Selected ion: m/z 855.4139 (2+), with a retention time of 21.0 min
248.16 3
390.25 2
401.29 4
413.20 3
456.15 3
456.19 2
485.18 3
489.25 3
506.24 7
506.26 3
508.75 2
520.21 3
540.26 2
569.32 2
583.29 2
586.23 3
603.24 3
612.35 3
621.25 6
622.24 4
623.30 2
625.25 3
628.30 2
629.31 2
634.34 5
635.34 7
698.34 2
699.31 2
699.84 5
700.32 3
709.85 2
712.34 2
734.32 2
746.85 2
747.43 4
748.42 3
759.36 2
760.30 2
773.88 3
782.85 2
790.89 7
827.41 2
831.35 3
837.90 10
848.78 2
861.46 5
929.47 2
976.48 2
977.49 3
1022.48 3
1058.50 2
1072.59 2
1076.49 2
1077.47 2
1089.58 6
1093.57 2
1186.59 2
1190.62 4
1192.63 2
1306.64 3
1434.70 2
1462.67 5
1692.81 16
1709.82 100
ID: EFQDTLDNLKEETK
Certainty: 0.99
Theoretical neutral mass: 1708.8156 Da
Error: -1.4 ppm
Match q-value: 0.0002
Measured neutral mass: 1708.813 Da
Marked peaks:
y2: 248.16
y4: 506.24
b4: 520.21
b5-H2O: 603.24
b5: 621.25
y5: 634.34
y6: 747.43
y13++: 790.89
b7-H2O: 831.35
y7: 861.46
y8: 976.48
b9-H2O: 1058.50
b9: 1076.49
y9: 1089.58
b10-H2O: 1186.59
y10: 1190.62
b12: 1462.67
prec: 1709.82

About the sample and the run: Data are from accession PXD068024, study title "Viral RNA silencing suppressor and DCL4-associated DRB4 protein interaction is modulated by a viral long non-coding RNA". The material is from Nicotiana benthamiana. Agroinfiltrated leaves; biotin 200 µM for 6 h; RIPA lysis, desalting, streptavidin bead enrichment, on-bead trypsin digestion; nanoElute 2 with timsTOF Pro 2, DDA. Anti-Flag immunoprecipitation runs on Q Exactive Plus. Proteolytic enzyme: trypsin.